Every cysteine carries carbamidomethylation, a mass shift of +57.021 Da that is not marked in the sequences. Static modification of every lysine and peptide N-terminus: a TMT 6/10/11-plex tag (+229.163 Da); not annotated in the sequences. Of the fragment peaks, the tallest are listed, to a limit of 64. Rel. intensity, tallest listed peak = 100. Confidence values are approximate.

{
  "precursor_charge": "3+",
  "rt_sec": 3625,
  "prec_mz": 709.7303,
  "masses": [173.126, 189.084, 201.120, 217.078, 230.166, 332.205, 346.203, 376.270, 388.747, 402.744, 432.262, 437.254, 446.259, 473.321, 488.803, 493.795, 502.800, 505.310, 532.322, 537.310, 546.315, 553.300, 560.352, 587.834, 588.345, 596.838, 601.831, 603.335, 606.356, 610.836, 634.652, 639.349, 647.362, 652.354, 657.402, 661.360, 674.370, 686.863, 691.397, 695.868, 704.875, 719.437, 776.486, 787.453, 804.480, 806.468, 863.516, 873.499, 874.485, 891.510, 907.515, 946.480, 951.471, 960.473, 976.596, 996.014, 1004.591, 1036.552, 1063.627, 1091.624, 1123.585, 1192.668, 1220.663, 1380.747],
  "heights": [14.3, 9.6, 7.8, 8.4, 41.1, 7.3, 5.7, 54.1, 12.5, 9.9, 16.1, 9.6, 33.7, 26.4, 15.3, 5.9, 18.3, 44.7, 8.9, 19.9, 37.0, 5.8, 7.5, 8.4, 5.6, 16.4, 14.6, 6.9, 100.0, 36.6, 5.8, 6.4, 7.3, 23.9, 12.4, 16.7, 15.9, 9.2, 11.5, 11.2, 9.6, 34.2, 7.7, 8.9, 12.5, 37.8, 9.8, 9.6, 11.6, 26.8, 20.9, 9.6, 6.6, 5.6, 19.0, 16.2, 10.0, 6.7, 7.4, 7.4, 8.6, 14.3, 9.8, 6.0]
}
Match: RYAALSLSETSLTEK - 99%
Modified residues: only the fixed ones | Formula: C88[13C]8H161N21[15N]2O30 | Theoretical neutral mass: 2126.1989 Da | Mass error: -14.0 ppm | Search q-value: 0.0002 | Protein match: Apical junction component 1 homolog (Ajm1, A2AJA9) | Protein positions: 502-516 | Neutral mass: 2126.169 Da | Stretches of unproven order: R1-A4
Peak assignments:
| m/z | ion |
|---|---|
| 173.13 | int LS-CO |
| 189.08 | int TS |
| 201.12 | int LS |
| 217.08 | int SE |
| 230.17 | cleaved tag |
| 346.20 | b4++ |
| 376.27 | y1+ |
| 402.74 | b5++ |
| 437.25 | b6-H2O++ |
| 446.26 | b6++ |
| 493.80 | b7-H2O++ |
| 502.80 | b7++ |
| 505.31 | y2+ |
| 537.31 | b8-H2O++ |
| 546.32 | b8++ |
| 588.35 | y3-H2O+ |
| 601.83 | b9-H2O++ |
| 603.34 | b3-NH3+ |
| 606.36 | y3+ |
| 610.84 | b9++ |
| 652.35 | b10-H2O++ |
| 661.36 | b10++ |
| 674.37 | b4-NH3+ |
| 691.40 | b4+ |
| 695.87 | b11-H2O++ |
| 704.88 | b11++ |
| 719.44 | y4+ |
| 776.49 | a5+ |
| 787.45 | b5-NH3+ |
| 804.48 | b5+ |
| 806.47 | y5+ |
| 863.52 | a6+ |
| 873.50 | b6-H2O+ |
| 874.49 | b6-NH3+ |
| 891.51 | b6+ |
| 907.52 | y6+ |
| 976.60 | a7+ |
| 1004.59 | b7+ |
| 1036.55 | y7+ |
| 1063.63 | a8+ |
| 1091.62 | b8+ |
| 1123.59 | y8+ |
| 1192.67 | a9+ |
| 1220.66 | b9+ |

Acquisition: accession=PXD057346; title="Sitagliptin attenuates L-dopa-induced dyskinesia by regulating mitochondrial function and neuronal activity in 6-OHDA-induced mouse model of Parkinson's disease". Derived from Mus musculus. The sample: run type: fraction series; material: striatum; mixed conditions: vehicle + L-dopa and sitagliptin + L-dopa; fraction: fraction 07. The proteins underwent trypsin digestion. MS2 spectra: HCD, acquired on Orbitrap Exploris 240.